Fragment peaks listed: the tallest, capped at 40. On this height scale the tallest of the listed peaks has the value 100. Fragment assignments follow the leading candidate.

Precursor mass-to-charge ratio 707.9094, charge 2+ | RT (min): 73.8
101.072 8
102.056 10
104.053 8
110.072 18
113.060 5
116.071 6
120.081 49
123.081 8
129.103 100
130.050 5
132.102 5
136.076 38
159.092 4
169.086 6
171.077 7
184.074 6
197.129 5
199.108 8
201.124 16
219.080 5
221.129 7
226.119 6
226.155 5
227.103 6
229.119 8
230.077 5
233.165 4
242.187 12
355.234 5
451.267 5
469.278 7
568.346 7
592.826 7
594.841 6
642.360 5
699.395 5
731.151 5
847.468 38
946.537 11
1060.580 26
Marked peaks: 102.06 [imm E] | 120.08 [imm F] | 132.10 [y1] | 355.23 [b3] | 451.27 [b4-H2O] | 469.28 [b4] | 568.35 [b5] | 592.83 [b10++] | 594.84 [y10++] | 642.36 [b11++] | 699.40 [p-NH3++] | 847.47 [y7] | 946.54 [y8] | 1060.58 [y9]
Possible peptides:
  [Acetyl]-ALKNVPFRSEVL, probability 99%
Chemical formula: C65H107N17O18
Precursor mass error: +4.4 ppm
Explained intensity: 37%
Cleavages seen: 6 of 11

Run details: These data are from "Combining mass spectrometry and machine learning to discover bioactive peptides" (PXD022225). Biological source: Mus musculus. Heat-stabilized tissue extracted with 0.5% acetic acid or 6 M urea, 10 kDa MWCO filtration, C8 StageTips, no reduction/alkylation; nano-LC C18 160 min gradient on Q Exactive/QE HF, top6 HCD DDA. Sample details: material: brain; strain: C57BL/KS; genotype: Lepr db/+; health: lean control; time: age 15 weeks. A protease was not used on the sample before the peptides were measured. Fragmentation technique: HCD.